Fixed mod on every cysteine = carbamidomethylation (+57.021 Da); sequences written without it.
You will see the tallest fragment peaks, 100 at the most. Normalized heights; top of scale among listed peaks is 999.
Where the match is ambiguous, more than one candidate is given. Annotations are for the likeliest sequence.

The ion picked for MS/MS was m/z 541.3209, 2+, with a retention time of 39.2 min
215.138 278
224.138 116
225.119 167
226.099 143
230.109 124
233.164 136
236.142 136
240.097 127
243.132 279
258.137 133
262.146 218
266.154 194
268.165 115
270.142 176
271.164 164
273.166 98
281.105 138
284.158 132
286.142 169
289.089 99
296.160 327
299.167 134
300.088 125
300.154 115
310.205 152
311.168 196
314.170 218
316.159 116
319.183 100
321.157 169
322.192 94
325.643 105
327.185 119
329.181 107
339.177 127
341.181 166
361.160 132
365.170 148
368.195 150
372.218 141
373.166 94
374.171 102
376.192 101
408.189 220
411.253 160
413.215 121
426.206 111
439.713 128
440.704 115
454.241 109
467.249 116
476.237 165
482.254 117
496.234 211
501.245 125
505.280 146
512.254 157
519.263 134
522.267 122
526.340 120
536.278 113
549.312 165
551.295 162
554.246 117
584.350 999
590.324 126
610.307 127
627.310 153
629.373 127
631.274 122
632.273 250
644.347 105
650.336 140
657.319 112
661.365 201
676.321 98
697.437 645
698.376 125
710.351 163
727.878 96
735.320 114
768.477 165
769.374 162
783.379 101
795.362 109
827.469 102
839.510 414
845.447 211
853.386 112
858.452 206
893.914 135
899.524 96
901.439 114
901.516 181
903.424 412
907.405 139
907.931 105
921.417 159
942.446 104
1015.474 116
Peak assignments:
- a2, 215.138
- b2, 243.132
- int IGP, 268.165
- b3-H2O, 296.160
- b3, 314.170
- y6, 584.350
- y7, 697.437
- y8, 768.477
- y9, 839.510
Possible sequences:
1) ELAAIGPALAR - highly likely, 90%
Modifications: none; Chemical formula: C48H84N14O14; Matched intensity: 21%; Bond coverage: 4 of 10; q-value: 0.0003

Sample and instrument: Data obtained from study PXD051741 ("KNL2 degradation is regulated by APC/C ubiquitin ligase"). Sampled organism(s): Arabidopsis thaliana. The sample: extract: IgG bead affinity purification, in-gel tryptic digest. Proteins were cut into peptides with trypsin. These spectra were measured on maXis.